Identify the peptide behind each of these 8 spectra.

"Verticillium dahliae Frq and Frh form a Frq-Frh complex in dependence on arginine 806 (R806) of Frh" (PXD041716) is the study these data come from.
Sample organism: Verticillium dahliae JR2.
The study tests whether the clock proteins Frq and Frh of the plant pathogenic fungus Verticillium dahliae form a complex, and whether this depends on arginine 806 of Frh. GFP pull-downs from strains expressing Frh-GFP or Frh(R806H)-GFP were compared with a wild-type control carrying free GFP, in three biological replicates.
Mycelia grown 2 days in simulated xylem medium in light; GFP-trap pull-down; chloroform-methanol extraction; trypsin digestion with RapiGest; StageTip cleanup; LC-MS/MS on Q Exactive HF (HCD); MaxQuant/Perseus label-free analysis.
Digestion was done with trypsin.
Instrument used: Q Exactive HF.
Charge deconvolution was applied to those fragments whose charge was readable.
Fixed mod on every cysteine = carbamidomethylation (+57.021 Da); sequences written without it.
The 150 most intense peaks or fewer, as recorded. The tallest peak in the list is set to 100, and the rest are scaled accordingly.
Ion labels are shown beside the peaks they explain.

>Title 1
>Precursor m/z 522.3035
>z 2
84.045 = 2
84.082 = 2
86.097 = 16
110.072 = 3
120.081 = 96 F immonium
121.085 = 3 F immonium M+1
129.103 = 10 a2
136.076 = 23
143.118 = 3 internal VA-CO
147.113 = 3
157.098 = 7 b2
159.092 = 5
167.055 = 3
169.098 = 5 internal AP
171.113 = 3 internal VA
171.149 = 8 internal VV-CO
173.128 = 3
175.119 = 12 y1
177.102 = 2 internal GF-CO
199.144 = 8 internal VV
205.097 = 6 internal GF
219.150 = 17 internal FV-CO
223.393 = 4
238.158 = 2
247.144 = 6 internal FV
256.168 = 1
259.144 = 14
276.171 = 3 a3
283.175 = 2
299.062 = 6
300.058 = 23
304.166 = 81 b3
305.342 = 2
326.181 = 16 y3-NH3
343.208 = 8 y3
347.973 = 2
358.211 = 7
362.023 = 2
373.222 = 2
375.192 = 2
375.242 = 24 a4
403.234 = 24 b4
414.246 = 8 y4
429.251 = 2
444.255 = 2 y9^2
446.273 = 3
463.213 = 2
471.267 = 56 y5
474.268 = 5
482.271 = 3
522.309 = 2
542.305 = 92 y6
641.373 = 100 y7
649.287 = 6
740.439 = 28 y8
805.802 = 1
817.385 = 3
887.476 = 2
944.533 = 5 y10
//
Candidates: {"VGFVVAGAPAR": 0.99}
Mass error: +0.1 ppm | Order not shown by the fragments: P9-A10

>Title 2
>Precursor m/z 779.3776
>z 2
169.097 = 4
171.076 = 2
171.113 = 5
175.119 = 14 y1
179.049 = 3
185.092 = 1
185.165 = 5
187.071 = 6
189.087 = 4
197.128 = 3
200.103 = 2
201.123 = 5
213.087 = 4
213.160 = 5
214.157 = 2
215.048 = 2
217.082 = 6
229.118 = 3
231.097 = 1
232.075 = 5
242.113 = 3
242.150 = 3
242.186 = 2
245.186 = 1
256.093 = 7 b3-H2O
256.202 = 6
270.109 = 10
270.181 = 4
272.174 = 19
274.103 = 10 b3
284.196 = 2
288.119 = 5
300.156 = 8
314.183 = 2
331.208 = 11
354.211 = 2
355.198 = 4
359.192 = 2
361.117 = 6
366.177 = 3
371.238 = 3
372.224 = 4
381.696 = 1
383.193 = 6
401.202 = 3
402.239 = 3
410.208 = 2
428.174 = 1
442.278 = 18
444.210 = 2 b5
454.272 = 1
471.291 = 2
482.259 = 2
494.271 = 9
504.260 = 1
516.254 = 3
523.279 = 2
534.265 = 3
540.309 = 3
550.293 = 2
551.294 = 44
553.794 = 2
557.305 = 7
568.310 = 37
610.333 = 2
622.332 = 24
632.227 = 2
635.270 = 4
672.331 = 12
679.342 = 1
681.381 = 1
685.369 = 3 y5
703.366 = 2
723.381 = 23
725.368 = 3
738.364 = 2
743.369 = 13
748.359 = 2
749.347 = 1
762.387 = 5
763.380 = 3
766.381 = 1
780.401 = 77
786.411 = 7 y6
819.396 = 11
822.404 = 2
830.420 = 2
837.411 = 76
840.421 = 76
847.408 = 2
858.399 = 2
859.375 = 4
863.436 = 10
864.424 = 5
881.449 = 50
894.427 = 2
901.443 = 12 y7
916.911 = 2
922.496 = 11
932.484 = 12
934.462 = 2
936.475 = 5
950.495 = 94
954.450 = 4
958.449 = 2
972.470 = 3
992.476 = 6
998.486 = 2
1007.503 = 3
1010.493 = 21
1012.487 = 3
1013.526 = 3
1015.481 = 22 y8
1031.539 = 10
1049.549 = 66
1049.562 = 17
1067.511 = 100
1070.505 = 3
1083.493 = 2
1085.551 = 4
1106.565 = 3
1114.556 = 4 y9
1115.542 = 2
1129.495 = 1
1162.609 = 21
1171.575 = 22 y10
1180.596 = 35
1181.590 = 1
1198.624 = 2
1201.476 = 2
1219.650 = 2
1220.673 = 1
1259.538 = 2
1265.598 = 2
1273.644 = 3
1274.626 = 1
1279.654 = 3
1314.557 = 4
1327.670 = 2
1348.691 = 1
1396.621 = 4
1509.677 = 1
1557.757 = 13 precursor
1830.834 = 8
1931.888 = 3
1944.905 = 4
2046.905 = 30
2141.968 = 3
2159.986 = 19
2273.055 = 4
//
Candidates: {"ASDLGVNDTTYFVR": 0.90}
Mass error: -4.1 ppm | Order not shown by the fragments: A1-D3, T10-V13

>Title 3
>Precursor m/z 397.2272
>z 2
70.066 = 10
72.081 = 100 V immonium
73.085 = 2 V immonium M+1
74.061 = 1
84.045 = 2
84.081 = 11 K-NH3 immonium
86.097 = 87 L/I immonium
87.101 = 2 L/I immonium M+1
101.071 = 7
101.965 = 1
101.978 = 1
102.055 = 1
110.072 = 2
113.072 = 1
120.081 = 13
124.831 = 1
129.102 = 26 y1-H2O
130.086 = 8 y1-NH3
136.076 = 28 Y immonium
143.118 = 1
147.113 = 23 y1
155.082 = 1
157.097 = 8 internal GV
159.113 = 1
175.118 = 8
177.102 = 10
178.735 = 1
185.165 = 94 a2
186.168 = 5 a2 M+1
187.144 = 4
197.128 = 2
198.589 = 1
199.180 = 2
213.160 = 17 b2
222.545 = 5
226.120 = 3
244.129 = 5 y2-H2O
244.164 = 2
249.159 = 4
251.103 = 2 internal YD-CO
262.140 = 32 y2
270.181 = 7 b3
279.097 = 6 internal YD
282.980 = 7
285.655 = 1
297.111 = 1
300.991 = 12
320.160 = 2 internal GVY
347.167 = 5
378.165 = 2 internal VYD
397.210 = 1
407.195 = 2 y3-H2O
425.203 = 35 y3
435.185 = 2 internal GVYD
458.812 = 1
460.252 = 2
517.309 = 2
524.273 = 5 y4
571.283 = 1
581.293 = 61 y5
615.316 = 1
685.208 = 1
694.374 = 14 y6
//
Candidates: {"VLGVYDK": 0.99}
Mass error: +2.1 ppm | Order not shown by the fragments: none

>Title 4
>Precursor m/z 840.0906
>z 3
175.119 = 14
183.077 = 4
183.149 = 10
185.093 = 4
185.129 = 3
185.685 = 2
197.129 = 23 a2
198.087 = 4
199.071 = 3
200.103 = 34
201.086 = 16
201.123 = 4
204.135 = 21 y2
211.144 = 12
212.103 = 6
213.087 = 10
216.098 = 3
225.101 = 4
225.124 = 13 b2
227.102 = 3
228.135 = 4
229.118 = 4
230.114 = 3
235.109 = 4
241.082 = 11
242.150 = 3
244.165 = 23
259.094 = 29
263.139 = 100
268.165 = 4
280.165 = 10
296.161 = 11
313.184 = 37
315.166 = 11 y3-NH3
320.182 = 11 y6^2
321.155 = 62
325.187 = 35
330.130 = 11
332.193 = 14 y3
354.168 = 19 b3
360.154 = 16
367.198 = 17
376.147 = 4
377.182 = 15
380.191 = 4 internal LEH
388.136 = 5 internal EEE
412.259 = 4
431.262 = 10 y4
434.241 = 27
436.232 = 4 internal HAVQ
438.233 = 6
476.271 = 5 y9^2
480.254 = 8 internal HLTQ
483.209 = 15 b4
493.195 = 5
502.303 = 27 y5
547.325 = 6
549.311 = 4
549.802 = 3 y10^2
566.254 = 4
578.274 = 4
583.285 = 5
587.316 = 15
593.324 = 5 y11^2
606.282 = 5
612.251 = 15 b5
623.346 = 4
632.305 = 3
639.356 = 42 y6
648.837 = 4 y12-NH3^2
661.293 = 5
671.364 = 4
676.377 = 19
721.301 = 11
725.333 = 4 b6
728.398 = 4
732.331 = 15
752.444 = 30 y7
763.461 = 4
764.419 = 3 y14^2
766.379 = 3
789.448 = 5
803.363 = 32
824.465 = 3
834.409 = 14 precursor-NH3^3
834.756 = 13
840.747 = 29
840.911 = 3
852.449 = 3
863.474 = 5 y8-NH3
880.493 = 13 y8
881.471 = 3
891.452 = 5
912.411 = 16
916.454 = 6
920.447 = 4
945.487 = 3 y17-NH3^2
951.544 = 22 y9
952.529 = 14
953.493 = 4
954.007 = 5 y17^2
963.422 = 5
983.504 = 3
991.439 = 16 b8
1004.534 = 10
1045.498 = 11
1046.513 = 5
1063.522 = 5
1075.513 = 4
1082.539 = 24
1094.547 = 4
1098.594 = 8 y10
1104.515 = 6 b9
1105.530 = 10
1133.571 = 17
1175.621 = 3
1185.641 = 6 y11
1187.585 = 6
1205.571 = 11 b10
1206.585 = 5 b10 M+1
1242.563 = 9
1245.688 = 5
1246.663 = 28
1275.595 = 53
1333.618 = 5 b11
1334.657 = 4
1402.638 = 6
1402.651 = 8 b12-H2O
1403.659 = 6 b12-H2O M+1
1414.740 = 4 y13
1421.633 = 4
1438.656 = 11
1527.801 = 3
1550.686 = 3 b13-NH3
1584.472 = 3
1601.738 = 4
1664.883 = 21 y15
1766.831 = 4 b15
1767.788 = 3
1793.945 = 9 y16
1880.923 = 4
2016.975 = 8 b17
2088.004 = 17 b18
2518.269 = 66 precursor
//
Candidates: {"[Gln->pyro-Glu]-QIEEELEHLTQSFAQLHAVQGK": 0.99}
Mass error: +0.0 ppm | Order not shown by the fragments: Q1-I2, G21-K22

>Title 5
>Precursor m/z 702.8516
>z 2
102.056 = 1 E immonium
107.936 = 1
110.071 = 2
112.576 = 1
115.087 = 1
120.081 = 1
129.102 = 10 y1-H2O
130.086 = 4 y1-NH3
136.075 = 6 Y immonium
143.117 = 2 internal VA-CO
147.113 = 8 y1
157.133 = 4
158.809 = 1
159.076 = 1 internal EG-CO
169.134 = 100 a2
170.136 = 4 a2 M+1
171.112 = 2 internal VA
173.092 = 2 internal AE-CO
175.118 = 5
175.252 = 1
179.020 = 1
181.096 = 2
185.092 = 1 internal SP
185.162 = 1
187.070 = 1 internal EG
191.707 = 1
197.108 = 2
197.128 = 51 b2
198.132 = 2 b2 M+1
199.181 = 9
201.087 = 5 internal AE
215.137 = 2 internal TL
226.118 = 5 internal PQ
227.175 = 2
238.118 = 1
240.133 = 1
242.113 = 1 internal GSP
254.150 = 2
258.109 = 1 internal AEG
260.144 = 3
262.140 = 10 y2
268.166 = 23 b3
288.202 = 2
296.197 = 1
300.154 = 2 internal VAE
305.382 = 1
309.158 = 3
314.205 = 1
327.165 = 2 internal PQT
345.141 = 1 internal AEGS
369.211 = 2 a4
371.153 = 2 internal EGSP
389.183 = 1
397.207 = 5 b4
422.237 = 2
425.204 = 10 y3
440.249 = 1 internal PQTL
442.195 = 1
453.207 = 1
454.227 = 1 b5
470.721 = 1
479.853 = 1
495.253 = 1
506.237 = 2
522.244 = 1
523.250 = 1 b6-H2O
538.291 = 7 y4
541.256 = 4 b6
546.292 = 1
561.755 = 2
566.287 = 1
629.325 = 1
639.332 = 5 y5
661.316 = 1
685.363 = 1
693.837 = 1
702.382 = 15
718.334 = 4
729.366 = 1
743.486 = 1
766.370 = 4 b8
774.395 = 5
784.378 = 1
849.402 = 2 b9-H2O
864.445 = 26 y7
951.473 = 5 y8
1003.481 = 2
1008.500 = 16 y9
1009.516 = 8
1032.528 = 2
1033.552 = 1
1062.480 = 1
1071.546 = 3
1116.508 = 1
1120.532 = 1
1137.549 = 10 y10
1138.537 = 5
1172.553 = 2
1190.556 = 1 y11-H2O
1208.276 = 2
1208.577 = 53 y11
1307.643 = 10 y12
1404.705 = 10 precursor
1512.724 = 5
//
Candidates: {"PVAEGSPQTLYDK": 0.99}
Mass error: -3.3 ppm | Order not shown by the fragments: P7-Q8

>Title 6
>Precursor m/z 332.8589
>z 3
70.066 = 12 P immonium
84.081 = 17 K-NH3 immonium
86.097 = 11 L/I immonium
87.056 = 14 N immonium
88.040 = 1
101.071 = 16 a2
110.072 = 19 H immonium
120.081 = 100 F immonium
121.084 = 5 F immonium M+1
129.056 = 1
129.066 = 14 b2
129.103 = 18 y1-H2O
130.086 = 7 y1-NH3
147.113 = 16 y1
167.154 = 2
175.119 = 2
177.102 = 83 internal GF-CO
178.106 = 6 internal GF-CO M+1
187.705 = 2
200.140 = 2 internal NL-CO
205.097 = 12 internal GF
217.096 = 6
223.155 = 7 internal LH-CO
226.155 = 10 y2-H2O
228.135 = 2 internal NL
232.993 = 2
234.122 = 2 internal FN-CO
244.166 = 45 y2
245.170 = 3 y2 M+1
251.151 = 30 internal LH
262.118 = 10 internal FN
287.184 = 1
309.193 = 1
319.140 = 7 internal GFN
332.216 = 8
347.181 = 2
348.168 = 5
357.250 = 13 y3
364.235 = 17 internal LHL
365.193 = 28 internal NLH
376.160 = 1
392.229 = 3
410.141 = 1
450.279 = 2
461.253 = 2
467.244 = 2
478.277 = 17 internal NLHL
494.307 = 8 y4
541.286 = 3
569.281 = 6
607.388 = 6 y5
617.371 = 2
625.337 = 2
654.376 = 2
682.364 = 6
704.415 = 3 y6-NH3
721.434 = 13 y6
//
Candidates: {"AGFNLHLPK": 0.99}
Mass error: -0.4 ppm | Order not shown by the fragments: A1-G2

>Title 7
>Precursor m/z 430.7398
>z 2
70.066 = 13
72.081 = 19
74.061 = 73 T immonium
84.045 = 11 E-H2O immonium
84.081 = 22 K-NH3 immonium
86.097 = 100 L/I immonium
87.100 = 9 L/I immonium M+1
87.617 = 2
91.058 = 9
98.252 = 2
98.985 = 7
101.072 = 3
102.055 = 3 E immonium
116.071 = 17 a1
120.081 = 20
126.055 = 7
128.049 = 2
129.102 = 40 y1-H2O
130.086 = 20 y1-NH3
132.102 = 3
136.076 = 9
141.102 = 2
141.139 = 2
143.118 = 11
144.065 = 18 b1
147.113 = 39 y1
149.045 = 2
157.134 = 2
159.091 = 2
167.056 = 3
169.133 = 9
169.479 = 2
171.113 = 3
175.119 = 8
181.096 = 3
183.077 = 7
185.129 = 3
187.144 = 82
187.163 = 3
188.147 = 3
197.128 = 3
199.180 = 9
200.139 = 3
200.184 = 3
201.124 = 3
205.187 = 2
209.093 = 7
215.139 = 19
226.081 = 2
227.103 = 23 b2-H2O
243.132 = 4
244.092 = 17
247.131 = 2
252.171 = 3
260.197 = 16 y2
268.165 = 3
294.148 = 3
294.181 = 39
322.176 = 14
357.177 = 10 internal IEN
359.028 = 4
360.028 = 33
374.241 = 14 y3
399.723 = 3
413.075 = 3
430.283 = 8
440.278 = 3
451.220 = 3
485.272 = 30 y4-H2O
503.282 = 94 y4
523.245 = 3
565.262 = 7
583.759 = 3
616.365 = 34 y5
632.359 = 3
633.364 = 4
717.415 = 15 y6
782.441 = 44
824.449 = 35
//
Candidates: {"[Acetyl]-TTIENLK": 0.99}
Mass error: -0.1 ppm | Order not shown by the fragments: none

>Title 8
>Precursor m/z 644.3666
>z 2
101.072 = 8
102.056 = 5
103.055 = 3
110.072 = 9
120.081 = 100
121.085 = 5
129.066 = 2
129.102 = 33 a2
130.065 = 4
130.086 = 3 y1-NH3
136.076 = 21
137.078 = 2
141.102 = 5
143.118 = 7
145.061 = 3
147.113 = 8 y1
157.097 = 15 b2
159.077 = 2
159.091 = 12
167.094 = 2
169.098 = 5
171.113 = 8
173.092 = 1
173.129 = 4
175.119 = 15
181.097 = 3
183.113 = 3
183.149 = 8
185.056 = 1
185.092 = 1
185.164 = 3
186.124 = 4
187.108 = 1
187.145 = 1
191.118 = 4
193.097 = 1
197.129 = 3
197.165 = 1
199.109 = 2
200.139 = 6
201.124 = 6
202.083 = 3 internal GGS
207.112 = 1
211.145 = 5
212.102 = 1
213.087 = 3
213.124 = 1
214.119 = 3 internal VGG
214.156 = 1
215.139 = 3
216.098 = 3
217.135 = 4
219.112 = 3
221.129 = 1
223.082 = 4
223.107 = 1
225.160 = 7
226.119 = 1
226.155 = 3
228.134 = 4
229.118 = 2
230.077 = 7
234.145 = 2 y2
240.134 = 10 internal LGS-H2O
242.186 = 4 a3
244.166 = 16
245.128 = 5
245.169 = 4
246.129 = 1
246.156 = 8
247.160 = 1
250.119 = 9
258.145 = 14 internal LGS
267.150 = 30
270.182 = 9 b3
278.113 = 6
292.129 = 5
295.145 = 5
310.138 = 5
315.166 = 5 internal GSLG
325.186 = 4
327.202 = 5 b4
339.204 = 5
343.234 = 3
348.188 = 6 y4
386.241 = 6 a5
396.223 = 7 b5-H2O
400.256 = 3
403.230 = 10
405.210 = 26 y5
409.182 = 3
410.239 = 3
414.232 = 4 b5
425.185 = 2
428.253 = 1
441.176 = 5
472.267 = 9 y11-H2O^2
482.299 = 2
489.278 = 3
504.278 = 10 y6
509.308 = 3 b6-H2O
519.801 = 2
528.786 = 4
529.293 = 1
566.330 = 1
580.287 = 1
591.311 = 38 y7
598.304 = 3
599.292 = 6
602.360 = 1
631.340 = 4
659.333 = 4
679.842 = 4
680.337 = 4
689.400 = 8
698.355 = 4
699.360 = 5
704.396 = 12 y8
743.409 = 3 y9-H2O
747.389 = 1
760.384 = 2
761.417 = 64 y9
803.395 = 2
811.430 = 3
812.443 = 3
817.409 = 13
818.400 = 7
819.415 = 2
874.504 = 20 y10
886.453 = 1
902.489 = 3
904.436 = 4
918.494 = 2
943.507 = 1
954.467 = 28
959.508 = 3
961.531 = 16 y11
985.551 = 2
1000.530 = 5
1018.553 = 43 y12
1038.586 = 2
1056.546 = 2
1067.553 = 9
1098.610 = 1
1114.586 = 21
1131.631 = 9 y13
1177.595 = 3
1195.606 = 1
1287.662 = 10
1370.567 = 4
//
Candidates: {"GVLGSLGISVGGGSK": 0.99}
Mass error: -0.6 ppm | Order not shown by the fragments: G1-V2